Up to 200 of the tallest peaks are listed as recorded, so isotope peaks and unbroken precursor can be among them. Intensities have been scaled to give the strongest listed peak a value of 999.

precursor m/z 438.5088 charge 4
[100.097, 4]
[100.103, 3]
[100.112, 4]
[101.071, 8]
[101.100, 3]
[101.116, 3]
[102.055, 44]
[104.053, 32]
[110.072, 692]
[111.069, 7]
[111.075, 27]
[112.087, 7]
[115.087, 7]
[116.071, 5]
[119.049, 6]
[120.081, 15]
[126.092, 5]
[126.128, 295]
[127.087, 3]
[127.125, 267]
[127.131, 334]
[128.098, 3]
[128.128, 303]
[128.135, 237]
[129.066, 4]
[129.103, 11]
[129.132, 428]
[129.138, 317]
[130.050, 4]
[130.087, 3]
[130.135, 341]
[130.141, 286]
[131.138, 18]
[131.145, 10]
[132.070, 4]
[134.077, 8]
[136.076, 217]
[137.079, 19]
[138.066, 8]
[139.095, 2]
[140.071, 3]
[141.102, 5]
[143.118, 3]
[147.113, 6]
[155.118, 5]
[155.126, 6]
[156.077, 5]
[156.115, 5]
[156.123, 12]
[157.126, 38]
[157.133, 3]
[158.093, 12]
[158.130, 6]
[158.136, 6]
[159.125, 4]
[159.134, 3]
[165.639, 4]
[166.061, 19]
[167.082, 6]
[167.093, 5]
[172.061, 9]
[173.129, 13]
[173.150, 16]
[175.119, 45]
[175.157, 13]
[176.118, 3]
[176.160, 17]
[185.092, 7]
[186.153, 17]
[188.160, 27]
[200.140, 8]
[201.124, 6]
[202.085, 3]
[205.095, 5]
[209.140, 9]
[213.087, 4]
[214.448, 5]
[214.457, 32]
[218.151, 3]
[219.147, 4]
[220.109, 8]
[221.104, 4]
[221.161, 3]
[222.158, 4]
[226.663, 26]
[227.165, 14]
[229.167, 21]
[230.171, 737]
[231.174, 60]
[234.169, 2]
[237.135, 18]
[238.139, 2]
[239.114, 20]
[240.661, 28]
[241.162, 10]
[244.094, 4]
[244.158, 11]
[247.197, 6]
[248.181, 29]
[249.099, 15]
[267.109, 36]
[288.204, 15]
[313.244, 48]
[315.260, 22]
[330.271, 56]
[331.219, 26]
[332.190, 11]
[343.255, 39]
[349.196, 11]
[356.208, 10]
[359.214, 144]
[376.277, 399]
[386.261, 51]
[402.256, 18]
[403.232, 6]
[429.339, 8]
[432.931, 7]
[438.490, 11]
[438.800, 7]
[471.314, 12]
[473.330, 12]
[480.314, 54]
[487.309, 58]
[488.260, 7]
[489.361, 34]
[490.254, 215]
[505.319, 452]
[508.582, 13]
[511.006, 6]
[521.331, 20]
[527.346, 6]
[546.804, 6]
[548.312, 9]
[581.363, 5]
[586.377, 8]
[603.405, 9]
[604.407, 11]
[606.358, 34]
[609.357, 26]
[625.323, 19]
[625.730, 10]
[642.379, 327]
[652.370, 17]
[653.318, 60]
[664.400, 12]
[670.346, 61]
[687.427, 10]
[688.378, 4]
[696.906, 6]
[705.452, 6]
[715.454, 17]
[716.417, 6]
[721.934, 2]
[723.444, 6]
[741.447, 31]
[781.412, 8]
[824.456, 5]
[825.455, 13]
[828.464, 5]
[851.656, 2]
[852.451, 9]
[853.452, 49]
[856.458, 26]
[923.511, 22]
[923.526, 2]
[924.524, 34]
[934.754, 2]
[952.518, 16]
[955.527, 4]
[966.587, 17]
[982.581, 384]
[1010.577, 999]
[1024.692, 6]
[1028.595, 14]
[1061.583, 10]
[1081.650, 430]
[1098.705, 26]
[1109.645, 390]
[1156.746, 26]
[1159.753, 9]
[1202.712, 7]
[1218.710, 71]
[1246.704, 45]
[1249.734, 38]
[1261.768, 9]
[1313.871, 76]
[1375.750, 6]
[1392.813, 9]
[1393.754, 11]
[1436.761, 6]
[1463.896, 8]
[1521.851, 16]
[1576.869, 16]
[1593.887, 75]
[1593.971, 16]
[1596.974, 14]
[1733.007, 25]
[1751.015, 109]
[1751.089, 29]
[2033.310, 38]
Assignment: [+229.1629]-EMYK[+229.1629]VHEK[+229.1629]
Confidence: 0.99
PTMs: a TMT 6/10/11-plex tag on the N-terminus, a TMT 6/10/11-plex tag on K4 and a TMT 6/10/11-plex tag on K8 | Theoretical neutral mass: 1750.0056 Da | Mass error: +0.3 ppm | Matched intensity: 82% | Backbone bonds with an ion: 7 of 7 | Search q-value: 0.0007 | From protein: Distal membrane-arm assembly complex protein 2 (DMAC2, Q9NW81) | Location: 63-70 | Residues whose order the peaks leave open: none
Labelled peaks: 102.06 E immonium, 104.05 M immonium, 110.07 H immonium, 111.08 H immonium isotope, 126.13 tag reporter, 127.13 tag reporter, 127.13 tag reporter, 128.13 tag reporter, 128.14 tag reporter, 129.13 tag reporter, 129.14 tag reporter, 130.14 tag reporter, 130.14 tag reporter, 131.14 tag reporter, 131.15 tag reporter, 136.08 Y immonium, 137.08 Y immonium isotope, 209.14 int(VH-CO), 230.17 whole tag, 231.17 whole tag isotope, 237.14 int(VH), 238.14 int(VH) isotope, 239.11 int(HE-CO), 244.16 y2-H2O++, 249.10 int(HE-H2O), 267.11 int(HE), 331.22 a1, 359.21 b1, 376.28 y1, 487.31 y2-H2O, 490.25 b2, 505.32 y2, 521.33 int(YK[+229.1629]), 625.32 a3, 642.38 y3, 652.37 int(MYK[+229.1629]), 653.32 b3, 688.38 b7++, 696.91 y7++, 723.44 y4-H2O, 741.45 y4, 982.58 a4, 1010.58 b4, 1081.65 a5, 1098.71 y5, 1109.65 b5, 1218.71 a6, 1246.70 b6, 1261.77 y6, 1375.75 b7, 1392.81 y7, 1751.02 precursor

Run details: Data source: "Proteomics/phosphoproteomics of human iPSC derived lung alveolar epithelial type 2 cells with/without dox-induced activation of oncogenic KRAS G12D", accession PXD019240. This sample is of Homo sapiens origin. Experimental condition: strain: iPSC line with NKX2-1 GFP and SFTPC tdTomato reporters; material: iPSC-derived alveolar epithelial type 2 cells; genotype: doxycycline-inducible KRAS G12D in AAVS1; extract: whole proteome; tmt mix: doxycycline vs vehicle. Protease for the digest: trypsin. MS instrument: Q Exactive HF-X. Where isotope peaks gave a fragment's charge, it was converted to its singly charged m/z.